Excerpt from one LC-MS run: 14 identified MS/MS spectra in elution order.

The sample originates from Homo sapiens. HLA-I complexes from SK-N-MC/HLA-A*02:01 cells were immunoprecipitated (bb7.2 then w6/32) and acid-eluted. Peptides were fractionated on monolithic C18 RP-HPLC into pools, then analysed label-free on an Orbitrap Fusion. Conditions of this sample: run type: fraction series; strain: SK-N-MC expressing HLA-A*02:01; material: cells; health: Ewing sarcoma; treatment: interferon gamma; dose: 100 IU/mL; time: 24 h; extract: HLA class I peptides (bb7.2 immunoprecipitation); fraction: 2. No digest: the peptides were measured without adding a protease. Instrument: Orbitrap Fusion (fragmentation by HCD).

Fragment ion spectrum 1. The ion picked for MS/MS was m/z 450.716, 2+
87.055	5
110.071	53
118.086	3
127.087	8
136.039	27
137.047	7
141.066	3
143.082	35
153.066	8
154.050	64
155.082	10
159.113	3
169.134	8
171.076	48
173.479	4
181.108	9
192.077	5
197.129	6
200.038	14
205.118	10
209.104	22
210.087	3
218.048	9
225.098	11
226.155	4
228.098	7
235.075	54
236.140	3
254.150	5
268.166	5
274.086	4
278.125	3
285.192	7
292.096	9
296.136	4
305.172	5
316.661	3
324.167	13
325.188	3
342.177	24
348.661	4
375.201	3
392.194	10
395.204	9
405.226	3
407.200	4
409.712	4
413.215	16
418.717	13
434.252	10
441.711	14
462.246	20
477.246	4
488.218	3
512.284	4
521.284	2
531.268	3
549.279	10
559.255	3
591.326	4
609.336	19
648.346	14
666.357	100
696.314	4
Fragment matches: 666.357 = y7+, 235.075 = b2+, 110.071 = immonium H, 171.076 = b2-CH4SO+, 342.177 = y3+, 209.104 = int(AH), 609.336 = y6+, 413.215 = y4+, 441.711 = parent-H2O++, 648.346 = y7-H2O+, 418.717 = parent-CH4SO++, 324.167 = y3-H2O+, 225.098 = int(HS), 155.082 = int(GP), 205.118 = y2+, 181.108 = int(AH-CO), 292.096 = b3+, 395.204 = y4-H2O+, 127.087 = int(GP-CO), 169.134 = int(PV-CO), 228.098 = b3-CH4SO+, 197.129 = int(PV), 254.150 = int(GPV), 268.166 = int(PVA), 305.172 = y6++, 407.200 = y8++, 296.136 = int(AHS), 512.284 = y5+, 696.314 = b7+, 274.086 = b3-H2O+, 591.326 = y6-H2O+, 348.661 = b7++, 488.218 = b5+, 375.201 = y8-CH4SO++, 325.188 = int(GPVA), 405.226 = int(PVAH), 559.255 = b6+, 278.125 = int(AHS-H2O), 118.086 = y1+
Possible identities:
1. SM(+15.99)GPVAHSV | 99%

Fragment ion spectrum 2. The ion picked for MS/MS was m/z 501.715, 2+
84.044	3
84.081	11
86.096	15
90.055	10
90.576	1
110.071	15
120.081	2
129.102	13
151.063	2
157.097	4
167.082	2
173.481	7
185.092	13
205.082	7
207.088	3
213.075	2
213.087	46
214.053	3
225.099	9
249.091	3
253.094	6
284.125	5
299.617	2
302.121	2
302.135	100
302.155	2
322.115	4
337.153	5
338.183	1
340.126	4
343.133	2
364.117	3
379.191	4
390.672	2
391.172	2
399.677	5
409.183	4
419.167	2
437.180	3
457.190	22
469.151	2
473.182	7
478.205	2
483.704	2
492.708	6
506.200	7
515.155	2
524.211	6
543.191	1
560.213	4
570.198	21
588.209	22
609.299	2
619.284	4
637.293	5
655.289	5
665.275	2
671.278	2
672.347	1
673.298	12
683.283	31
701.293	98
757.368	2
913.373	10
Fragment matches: 302.135 = y3+, 701.293 = b6+, 213.087 = int(PD), 683.283 = b6-H2O+, 457.190 = b8++, 588.209 = b5+, 570.198 = b5-H2O+, 86.096 = immonium L/I, 110.071 = immonium H, 185.092 = b2-CH4SO+, 673.298 = a6+, 913.373 = b8+, 90.055 = y1+, 225.099 = int(HS), 205.082 = y2+, 524.211 = b5-CH4SO+, 492.708 = parent-H2O++, 253.094 = int(DH), 637.293 = b6-CH4SO+, 284.125 = y3-H2O+, 399.677 = b7++, 560.213 = a5+, 322.115 = int(DHS-H2O), 340.126 = int(DHS), 207.088 = int(HS-H2O), 437.180 = b4-CH4SO+, 249.091 = b2+, 364.117 = b3+, 390.672 = b7-H2O++, 338.183 = int(HSI)
Possible identities:
1. TM(+15.99)DHSIPDA | 99%

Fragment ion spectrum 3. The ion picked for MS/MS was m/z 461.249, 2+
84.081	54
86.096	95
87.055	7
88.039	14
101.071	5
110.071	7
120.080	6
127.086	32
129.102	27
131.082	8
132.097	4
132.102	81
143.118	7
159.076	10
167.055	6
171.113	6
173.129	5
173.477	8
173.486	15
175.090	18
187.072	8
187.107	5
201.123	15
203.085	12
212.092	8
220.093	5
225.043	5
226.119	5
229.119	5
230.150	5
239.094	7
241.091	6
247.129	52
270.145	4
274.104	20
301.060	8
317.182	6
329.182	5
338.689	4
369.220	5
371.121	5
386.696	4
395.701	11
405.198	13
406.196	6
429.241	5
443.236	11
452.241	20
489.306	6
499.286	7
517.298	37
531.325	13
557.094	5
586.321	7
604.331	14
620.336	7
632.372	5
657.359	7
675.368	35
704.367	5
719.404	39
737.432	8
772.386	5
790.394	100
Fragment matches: 790.394 = b8+, 86.096 = immonium L/I, 132.102 = y1+, 84.081 = immonium K-NH3, 247.129 = y2+, 517.298 = b5+, 675.368 = b7+, 452.241 = parent-H2O++, 274.104 = int(SAD), 201.123 = int(TV), 604.331 = b6+, 88.039 = immonium D, 405.198 = y4+, 395.701 = b8++, 159.076 = int(SA), 187.072 = int(AD), 131.082 = int(SA-CO), 657.359 = b7-H2O+, 586.321 = b6-H2O+, 499.286 = b5-H2O+, 317.182 = b3+, 489.306 = a5+, 230.150 = b2+, 173.129 = int(TV-CO), 187.107 = int(VS), 329.182 = b7-H2O++, 772.386 = b8-H2O+, 229.119 = y2-H2O+, 386.696 = b8-H2O++
Possible identities:
1. KTSTVSADL | 99%

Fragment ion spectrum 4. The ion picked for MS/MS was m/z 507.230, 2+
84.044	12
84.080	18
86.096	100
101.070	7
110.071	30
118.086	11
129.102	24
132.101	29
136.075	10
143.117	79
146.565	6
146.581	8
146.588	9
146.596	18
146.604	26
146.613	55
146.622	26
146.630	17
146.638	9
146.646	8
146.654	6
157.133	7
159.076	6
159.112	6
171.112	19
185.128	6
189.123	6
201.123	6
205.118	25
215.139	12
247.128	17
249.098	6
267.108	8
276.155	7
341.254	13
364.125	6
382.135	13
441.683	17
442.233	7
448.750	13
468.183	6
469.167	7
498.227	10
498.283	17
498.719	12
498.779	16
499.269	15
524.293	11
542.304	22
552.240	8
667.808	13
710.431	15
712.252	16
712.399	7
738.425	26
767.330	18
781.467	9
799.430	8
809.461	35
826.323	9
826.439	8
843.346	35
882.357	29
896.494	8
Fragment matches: 86.096 = immonium L/I, 143.117 = a2+, 843.346 = y7+, 110.071 = immonium H, 882.357 = b8+, 132.101 = y1+, 171.112 = b2+, 767.330 = b7+, 441.683 = b8++, 247.128 = y2+, 382.135 = int(DEH), 84.044 = immonium E-H2O, 498.719 = parent-NH3++, 498.227 = parent-H2O++, 826.323 = y7-NH3+, 552.240 = b5+, 101.070 = immonium Q, 469.167 = int(DEHS), 364.125 = int(DEH-H2O), 468.183 = int(HSQD)
Possible identities:
1. GLDEHSQDL | 99%

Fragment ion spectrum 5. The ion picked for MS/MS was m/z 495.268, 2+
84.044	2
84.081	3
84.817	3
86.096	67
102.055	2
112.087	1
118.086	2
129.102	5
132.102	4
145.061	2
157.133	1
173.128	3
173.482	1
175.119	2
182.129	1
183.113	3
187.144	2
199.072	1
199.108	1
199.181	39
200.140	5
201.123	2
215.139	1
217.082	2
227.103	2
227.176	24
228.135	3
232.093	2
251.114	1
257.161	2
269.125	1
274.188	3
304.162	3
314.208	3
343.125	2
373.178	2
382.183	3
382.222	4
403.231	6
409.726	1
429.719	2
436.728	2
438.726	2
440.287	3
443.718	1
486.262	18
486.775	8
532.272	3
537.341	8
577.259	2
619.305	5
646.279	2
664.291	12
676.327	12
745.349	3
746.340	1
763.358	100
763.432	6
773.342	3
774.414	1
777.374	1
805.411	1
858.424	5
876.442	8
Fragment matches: 763.358 = y7+, 86.096 = immonium L/I, 199.181 = a2+, 227.176 = b2+, 486.262 = parent-H2O++, 676.327 = y6+, 876.442 = y8+, 403.231 = y3+, 619.305 = y5+, 745.349 = y7-H2O+, 274.188 = y2+, 183.113 = int(LS-H2O), 173.128 = int(LS-CO), 314.208 = b3+, 382.183 = y7++, 532.272 = y4+, 145.061 = int(SG), 102.055 = immonium E, 217.082 = int(SE), 373.178 = y7-H2O++, 429.719 = y8-H2O++, 84.044 = immonium E-H2O, 201.123 = int(LS), 438.726 = y8++, 436.728 = b8++, 257.161 = y2-NH3+, 232.093 = int(SGS), 118.086 = y1+, 199.072 = int(SE-H2O), 112.087 = immonium R-NH3
Possible identities:
1. LLSGSEERV | 99%

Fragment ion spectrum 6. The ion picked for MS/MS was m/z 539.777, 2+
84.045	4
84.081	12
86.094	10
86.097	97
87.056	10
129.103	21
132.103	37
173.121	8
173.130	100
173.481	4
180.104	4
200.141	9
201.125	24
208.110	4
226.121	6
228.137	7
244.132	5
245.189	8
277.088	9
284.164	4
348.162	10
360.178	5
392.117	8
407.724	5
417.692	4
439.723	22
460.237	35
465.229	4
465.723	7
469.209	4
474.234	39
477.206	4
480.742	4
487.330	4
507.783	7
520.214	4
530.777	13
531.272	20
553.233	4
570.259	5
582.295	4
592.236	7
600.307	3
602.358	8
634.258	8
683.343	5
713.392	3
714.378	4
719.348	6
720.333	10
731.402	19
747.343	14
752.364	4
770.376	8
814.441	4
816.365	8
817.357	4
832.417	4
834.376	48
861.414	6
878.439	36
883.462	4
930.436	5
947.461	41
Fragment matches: 173.130 = a2+, 86.097 = immonium L/I, 834.376 = b7+, 947.461 = b8+, 474.234 = b8++, 132.103 = y1+, 878.439 = y7+, 201.125 = b2+, 439.723 = y7++, 531.272 = parent-NH3++, 731.402 = y6+, 530.777 = parent-H2O++, 84.081 = immonium K-NH3, 87.056 = immonium N, 348.162 = b3+, 720.333 = b6+, 277.088 = int(M(+15.99)E), 200.141 = int(NL-CO), 392.117 = int(M(+15.99)ED), 245.189 = y2+, 770.376 = b7-CH4SO+, 602.358 = y5+, 816.365 = b7-H2O+, 592.236 = b5+, 465.723 = b8-NH3++, 228.137 = int(NL), 507.783 = parent-CH4SO++, 861.414 = y7-NH3+, 407.724 = y7-CH4SO++, 930.436 = b8-NH3+, 244.132 = int(DK), 520.214 = int(M(+15.99)EDK), 814.441 = y7-CH4SO+, 714.378 = y6-NH3+, 284.164 = b3-CH4SO+, 487.330 = y4+, 84.045 = immonium E-H2O, 477.206 = b4+, 465.229 = b8-H2O++, 883.462 = b8-CH4SO+, 417.692 = b7++, 713.392 = y6-H2O+
Possible identities:
1. SLM(+15.99)EDKNLL | 99%

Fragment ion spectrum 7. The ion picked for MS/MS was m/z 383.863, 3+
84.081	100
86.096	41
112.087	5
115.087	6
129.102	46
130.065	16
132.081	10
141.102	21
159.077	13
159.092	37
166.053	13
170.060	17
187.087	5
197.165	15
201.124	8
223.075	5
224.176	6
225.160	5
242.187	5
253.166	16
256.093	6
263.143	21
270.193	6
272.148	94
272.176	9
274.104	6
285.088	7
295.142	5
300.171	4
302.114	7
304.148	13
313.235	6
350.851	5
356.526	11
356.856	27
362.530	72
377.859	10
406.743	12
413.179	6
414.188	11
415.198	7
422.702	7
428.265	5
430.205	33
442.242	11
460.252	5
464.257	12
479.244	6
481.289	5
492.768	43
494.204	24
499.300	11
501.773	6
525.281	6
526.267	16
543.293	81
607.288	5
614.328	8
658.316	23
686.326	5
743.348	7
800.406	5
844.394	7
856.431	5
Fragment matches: 84.081 = immonium K-NH3, 272.148 = b4++, 543.293 = b4+, 362.530 = parent-CH4SO+++, 492.768 = b8++, 86.096 = immonium L/I, 159.092 = immonium W, 430.205 = y4-CH4SO+, 494.204 = y4+, 658.316 = y6-CH4SO+, 263.143 = b4-H2O++, 526.267 = b4-NH3+, 166.053 = y1+, 304.148 = y5++, 159.077 = y2-CH4SO+, 406.743 = b6++, 464.257 = b7++, 442.242 = int(IRDG), 377.859 = parent-H2O+++, 272.176 = int(LW-CO), 844.394 = y7-CH4SO+, 302.114 = int(WD), 415.198 = int(LWD), 270.193 = int(IR), 274.104 = y3-CH4SO+, 525.281 = b4-H2O+, 224.176 = b2-H2O+, 607.288 = y5+, 225.160 = b2-NH3+, 112.087 = immonium R-NH3, 223.075 = y2+, 295.142 = y5-H2O++, 242.187 = b2+, 428.265 = b3+, 300.171 = int(LW)
Possible identities:
1. KLWDIRDGM(+15.99) | 98%

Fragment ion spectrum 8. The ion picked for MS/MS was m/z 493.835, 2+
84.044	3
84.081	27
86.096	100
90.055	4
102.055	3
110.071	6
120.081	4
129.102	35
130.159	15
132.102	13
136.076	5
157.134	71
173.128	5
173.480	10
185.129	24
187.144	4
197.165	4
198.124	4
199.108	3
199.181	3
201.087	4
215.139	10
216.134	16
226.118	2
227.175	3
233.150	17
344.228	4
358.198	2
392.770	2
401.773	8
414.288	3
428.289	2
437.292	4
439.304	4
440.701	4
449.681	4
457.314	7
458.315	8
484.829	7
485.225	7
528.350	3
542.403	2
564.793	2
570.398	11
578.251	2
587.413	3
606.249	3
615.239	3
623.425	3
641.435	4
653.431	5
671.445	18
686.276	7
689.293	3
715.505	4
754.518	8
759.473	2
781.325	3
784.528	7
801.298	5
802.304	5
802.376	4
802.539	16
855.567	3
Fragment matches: 86.096 = immonium L/I, 157.134 = a2+, 84.081 = immonium K-NH3, 185.129 = b2+, 233.150 = y2+, 216.134 = int(SK), 802.539 = y7+, 132.102 = y1+, 215.139 = y2-H2O+, 458.315 = y8++, 754.518 = b7+, 401.773 = y7++, 457.314 = int(LSKK), 484.829 = parent-H2O++, 784.528 = y7-H2O+, 641.435 = b6+, 715.505 = y6+, 198.124 = int(SK-H2O), 344.228 = int(SKK), 587.413 = y5+, 227.175 = int(IL), 623.425 = b6-H2O+, 199.181 = int(IL-CO), 528.350 = b5+, 855.567 = b8+, 392.770 = y7-H2O++, 428.289 = b8++
Possible identities:
1. ALSKKILTL | 99%

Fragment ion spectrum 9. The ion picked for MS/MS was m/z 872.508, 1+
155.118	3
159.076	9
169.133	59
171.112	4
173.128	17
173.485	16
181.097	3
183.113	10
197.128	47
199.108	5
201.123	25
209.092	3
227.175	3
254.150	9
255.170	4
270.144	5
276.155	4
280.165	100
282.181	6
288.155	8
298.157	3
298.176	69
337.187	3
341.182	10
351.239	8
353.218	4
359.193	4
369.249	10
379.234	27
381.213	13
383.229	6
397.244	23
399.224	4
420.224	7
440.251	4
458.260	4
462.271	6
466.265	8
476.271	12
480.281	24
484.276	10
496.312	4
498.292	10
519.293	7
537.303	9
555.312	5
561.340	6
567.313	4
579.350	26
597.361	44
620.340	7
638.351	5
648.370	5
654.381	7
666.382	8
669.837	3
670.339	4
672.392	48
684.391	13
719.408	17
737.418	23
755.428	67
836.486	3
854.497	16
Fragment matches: 298.176 = b3+, 755.428 = b8+, 169.133 = int(PV-CO), 672.392 = y7+, 197.128 = int(PV), 597.361 = b6+, 379.234 = b4-H2O+, 579.350 = b6-H2O+, 201.123 = b2+, 480.281 = b5-H2O+, 737.418 = b8-H2O+, 397.244 = b4+, 173.128 = a2+, 854.497 = parent-H2O+, 684.391 = b7+, 476.271 = y5+, 498.292 = b5+, 369.249 = a4+, 484.276 = int(PVTVS), 159.076 = int(SA), 666.382 = b7-H2O+, 288.155 = int(TVS), 654.381 = y7-H2O+, 555.312 = int(PVTVSA), 199.108 = int(TP), 270.144 = int(TVS-H2O), 276.155 = y3+, 399.224 = int(TPVT), 458.260 = y5-H2O+, 171.112 = y2-H2O+, 359.193 = int(TVSA), 181.097 = int(TP-H2O)
Possible identities:
1. VTPVTVSAV | 99%

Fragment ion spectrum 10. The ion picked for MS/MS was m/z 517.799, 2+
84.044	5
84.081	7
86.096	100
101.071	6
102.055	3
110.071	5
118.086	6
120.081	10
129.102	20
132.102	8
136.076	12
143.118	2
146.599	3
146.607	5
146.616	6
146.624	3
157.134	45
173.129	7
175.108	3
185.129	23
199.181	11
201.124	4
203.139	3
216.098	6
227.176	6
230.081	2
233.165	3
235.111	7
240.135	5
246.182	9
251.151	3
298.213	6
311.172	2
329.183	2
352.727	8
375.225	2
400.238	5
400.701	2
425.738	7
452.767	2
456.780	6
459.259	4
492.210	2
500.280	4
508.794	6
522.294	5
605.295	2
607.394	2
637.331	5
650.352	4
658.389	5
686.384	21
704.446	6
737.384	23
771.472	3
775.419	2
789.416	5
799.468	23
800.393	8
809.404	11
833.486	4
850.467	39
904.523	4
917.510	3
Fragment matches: 86.096 = immonium L/I, 157.134 = a2+, 850.467 = y7+, 185.129 = b2+, 737.384 = y6+, 199.181 = int(IL-CO), 120.081 = immonium F, 246.182 = y2+, 425.738 = y7++, 84.081 = immonium K-NH3, 173.129 = int(LS-CO), 101.071 = immonium Q, 227.176 = int(IL), 508.794 = parent-H2O++, 118.086 = y1+, 216.098 = int(SQ), 298.213 = b3+, 522.294 = y4+, 84.044 = immonium E-H2O, 789.416 = b7+, 201.124 = int(LS), 459.259 = b8++, 650.352 = y5+, 917.510 = b8+, 102.055 = immonium E, 375.225 = y3+, 492.210 = int(SQFE), 311.172 = int(LSQ-H2O), 329.183 = int(LSQ)
Possible identities:
1. AILSQFEKV | 99%

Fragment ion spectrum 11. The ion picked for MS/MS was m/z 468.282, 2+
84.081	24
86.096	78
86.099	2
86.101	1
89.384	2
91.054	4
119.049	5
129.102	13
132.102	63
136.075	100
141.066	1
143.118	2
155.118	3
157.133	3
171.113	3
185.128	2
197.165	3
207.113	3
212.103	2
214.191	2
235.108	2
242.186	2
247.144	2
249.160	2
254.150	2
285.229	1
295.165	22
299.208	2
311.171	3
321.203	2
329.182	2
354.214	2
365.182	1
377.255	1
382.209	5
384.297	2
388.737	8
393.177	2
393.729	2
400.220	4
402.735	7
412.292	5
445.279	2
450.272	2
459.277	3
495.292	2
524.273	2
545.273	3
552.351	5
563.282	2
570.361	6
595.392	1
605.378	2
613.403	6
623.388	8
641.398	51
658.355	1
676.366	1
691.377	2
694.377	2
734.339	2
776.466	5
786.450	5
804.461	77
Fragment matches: 136.075 = immonium Y, 86.096 = immonium L/I, 804.461 = b8+, 132.102 = y1+, 641.398 = b7+, 84.081 = immonium K-NH3, 295.165 = y2+, 623.388 = b7-H2O+, 402.735 = b8++, 570.361 = b6+, 613.403 = a7+, 776.466 = a8+, 786.450 = b8-H2O+, 552.351 = b6-H2O+, 412.292 = b4+, 207.113 = int(AY-CO), 459.277 = parent-H2O++, 171.113 = int(LG), 384.297 = a4+, 235.108 = int(AY), 694.377 = y7+, 299.208 = b3+, 143.118 = int(LG-CO), 242.186 = b2+, 393.177 = int(GTAY), 214.191 = a2+, 329.182 = int(GLGT), 321.203 = b7++, 393.729 = b8-H2O++, 524.273 = y5+, 676.366 = y7-H2O+
Possible identities:
1. KLGLGTAYI | 99%

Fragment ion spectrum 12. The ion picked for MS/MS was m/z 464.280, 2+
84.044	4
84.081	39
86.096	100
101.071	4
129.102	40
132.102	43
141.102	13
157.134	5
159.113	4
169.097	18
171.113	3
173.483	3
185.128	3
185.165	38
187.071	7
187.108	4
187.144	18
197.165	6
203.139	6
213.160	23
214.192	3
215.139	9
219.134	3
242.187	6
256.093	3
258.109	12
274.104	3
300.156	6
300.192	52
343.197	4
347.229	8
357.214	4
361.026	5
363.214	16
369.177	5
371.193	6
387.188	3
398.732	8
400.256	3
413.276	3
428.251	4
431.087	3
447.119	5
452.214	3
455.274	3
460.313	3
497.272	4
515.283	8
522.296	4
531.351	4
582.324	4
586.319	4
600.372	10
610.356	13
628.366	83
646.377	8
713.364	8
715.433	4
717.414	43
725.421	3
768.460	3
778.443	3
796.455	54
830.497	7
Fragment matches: 86.096 = immonium L/I, 628.366 = b6+, 796.455 = b8+, 300.192 = y3+, 132.102 = y1+, 84.081 = immonium K-NH3, 169.097 = int(PA), 363.214 = b7++, 141.102 = int(PA-CO), 610.356 = b6-H2O+, 600.372 = a6+, 515.283 = b5+, 398.732 = b8++, 187.071 = int(EG), 242.187 = b2+, 203.139 = y2+, 300.156 = int(EGL), 497.272 = b5-H2O+, 84.044 = immonium E-H2O, 387.188 = int(ISEG), 171.113 = int(GL), 778.443 = b8-H2O+, 256.093 = int(SEG-H2O), 768.460 = a8+, 185.128 = y2-H2O+, 413.276 = y4+, 455.274 = parent-H2O++, 725.421 = b7+, 274.104 = int(SEG), 214.192 = a2+
Possible identities:
1. KISEGLPAL | 90%
2. TTKPSLPAI | 10%
Different peptides fit this precursor.

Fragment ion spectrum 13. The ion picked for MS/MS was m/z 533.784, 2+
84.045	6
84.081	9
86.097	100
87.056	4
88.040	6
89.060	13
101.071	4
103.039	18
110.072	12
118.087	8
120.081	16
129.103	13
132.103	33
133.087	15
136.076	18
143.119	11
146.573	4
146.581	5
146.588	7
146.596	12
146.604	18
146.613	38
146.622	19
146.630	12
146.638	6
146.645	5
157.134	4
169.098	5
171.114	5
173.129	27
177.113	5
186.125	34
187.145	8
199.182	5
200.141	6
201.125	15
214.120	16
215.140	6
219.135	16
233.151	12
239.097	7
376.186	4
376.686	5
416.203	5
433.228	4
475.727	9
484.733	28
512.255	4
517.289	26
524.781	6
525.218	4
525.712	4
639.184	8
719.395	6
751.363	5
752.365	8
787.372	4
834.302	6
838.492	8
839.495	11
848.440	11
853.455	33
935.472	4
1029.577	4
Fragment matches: 86.097 = immonium L/I, 186.125 = a2+, 853.455 = y7+, 132.103 = y1+, 219.135 = y2+, 120.081 = immonium F, 214.120 = b2+, 201.125 = y2-H2O+, 848.440 = b7+, 84.081 = immonium K-NH3, 524.781 = parent-H2O++, 84.045 = immonium E-H2O, 719.395 = b6+, 376.186 = int(FVE), 87.056 = a1+, 935.472 = b8+
Possible identities:
1. NVMKFVESI | 99%

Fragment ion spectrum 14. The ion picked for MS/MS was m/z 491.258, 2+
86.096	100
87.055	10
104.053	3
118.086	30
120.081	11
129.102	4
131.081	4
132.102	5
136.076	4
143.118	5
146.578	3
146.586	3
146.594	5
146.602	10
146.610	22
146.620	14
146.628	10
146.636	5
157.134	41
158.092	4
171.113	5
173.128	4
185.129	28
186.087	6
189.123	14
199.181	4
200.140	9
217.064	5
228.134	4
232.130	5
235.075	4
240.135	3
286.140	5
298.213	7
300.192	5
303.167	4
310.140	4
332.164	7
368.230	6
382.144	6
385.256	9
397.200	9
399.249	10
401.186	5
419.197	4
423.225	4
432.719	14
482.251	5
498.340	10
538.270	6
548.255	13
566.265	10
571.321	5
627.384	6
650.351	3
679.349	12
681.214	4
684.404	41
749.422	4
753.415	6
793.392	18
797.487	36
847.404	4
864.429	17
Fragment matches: 86.096 = immonium L/I, 157.134 = a2+, 118.086 = y1+, 185.129 = b2+, 793.392 = b7+, 864.429 = b8+, 189.123 = y2+, 548.255 = b5-H2O+, 679.349 = b6+, 120.081 = immonium F, 87.055 = immonium N, 566.265 = b5+, 200.140 = int(IN-CO), 332.164 = b3+, 382.144 = int(M(+15.99)SF), 186.087 = int(NA), 538.270 = a5+, 401.186 = b4-H2O+, 286.140 = y3-NH3+, 482.251 = parent-H2O++, 171.113 = y2-H2O+, 217.064 = int(M(+15.99)S-H2O), 228.134 = int(IN), 235.075 = int(M(+15.99)S), 419.197 = b4+, 158.092 = int(NA-CO), 847.404 = b8-NH3+, 303.167 = y3+, 650.351 = y6+, 104.053 = immonium M
Possible identities:
1. AIM(+15.99)SFINAV | 99%